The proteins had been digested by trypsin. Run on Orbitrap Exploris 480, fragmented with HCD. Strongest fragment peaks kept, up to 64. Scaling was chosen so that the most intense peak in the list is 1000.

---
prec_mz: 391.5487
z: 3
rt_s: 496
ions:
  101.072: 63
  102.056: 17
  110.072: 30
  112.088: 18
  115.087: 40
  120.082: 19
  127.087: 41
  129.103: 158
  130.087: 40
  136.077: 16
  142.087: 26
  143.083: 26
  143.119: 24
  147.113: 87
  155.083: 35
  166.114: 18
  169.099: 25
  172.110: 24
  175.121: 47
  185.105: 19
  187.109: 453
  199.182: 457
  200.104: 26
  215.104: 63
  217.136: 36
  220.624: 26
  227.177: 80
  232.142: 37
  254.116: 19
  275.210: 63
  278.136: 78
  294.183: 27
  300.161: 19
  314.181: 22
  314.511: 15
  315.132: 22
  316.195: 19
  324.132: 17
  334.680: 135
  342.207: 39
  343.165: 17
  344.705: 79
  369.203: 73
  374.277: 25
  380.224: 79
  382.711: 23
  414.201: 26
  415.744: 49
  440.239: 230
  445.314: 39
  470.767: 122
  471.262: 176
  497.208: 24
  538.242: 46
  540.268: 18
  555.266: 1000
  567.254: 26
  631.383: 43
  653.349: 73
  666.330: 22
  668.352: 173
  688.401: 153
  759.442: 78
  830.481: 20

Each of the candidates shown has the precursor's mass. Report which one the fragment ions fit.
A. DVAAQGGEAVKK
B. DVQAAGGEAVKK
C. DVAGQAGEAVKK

The peptide is DVQAAGGEAVKK (B). The number of matched b and y ions is 9 for A, 15 for B and 10 for C.

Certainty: near certain, 99%
Fragment annotation: [(101.07, "immonium Q"), (102.06, "immonium E"), (129.10, "y1-H2O"), (130.09, "y1-NH3"), (147.11, "y1"), (187.11, "a2"), (200.10, "int(AAG)"), (215.10, "b2"), (275.21, "y2"), (315.13, "int(AGGE)"), (316.20, "y6^2+"), (343.17, "b3"), (344.71, "y7^2+"), (374.28, "y3"), (380.22, "y8^2+"), (414.20, "b4"), (415.74, "y9^2+"), (445.31, "y4"), (470.77, "y10-H2O^2+"), (471.26, "y10-NH3^2+"), (631.38, "y6"), (688.40, "y7"), (759.44, "y8"), (830.48, "y9")]
Apparently also in the isolation window: LIDAHGR, 2+, precursor 391.22. Ions: y1 175.12, b2 227.18, y2 232.14, b3 342.21, y3 369.20, y4 440.24, y5 555.27, y6 668.35